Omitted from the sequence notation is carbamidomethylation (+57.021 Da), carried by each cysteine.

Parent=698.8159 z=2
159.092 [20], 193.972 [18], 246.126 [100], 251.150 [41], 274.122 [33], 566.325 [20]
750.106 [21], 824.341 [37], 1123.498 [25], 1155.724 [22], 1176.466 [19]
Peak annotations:
159.092: immonium W
246.126: a2
274.122: b2
824.341: y8
1123.498: y10
Sequences that fit:
#1 CIWIDGFGGEDK [about even]

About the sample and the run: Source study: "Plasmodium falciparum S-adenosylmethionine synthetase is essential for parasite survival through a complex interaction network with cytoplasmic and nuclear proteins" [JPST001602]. Recorded for this sample: organism: Plasmodium falciparum; strain: NF54; extract: streptavidin pull-down of biotinylated proteins; method: nanoLC-MS/MS Orbitrap Exploris 480 DDA positive mode. Protein digestion was performed with trypsin. MS/MS fragmentation: HCD.